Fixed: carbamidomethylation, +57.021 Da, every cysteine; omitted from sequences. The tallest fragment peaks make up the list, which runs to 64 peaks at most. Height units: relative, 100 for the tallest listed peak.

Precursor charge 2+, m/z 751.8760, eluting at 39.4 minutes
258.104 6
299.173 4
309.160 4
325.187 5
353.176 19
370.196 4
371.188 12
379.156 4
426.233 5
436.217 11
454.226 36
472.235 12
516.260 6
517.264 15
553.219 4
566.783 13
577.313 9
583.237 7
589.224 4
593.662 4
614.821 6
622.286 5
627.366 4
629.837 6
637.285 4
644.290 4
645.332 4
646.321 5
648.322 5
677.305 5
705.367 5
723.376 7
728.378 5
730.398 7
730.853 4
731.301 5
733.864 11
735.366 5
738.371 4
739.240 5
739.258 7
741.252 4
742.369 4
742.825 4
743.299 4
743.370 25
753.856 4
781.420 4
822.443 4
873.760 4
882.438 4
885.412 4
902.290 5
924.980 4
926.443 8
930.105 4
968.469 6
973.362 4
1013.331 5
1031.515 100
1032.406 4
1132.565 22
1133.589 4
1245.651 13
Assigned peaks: y5 = 577.313, y9 = 1031.515, y9++ = 516.260, y10 +T = 1132.565, y10++ = 566.783, y11 +L = 1245.651, b2 +EQ = 258.104, b3 +L = 371.188, b4 +T = 472.235, b8 = 926.443, b3-H2O = 353.176, b4-H2O = 454.226, p-NH3++ = 743.370
Peptide: EQLTPDEITSLEK (90%)
PTMs: none
Calculated mass: 1501.7512 Da
Error: -9.1 ppm
Intensity explained: 52%
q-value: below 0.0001
Precursor neutral mass: 1501.737 Da
Stretches of unproven order: E1-Q2, P5-I8, T9-K13

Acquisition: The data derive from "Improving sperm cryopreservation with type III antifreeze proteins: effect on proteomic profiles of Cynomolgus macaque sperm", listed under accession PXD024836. Washed sperm were sonicated in lysis buffer, and protein was quantified by BCA and digested with trypsin. Peptides were separated on a 25 cm C18 column with a nanoElute UHPLC and analysed label-free on a timsTOF Pro in PASEF mode. Conditions of this sample: organism: Macaca fascicularis; material: sperm. The proteins had been digested by trypsin. The instrument was timsTOF Pro.